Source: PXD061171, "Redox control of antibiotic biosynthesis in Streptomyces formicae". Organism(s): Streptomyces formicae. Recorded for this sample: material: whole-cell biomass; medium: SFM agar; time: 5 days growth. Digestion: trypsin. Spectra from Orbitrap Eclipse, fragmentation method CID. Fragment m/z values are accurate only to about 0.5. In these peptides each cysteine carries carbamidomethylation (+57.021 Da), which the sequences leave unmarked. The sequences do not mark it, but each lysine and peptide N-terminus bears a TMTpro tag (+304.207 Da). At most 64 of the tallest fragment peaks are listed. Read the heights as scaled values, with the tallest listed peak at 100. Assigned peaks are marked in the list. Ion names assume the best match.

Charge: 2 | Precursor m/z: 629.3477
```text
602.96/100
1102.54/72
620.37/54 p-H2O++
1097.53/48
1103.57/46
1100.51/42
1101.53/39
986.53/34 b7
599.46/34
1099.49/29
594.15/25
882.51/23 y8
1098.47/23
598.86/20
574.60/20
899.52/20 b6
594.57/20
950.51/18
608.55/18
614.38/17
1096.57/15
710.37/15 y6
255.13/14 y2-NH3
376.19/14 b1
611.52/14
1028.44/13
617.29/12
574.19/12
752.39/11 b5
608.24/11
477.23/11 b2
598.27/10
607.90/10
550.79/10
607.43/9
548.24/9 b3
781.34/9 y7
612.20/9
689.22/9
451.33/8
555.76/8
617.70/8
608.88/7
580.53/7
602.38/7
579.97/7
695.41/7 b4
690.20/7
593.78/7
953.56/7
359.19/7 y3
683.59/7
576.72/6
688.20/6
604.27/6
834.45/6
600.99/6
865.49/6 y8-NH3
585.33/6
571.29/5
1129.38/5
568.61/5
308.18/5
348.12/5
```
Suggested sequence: ATAFGFSPR
How sure: secure
Competing matches: nothing close
Molecular formula: C52[13C]7H89N13[15N]2O15
Monoisotopic mass: 1256.6838 Da
Error: -2.4 ppm
Intensity explained: 22%
Measured neutral mass: 1256.681 Da
Termini: one end was not made by the enzyme
Order not fixed by the main ion series: P8-R9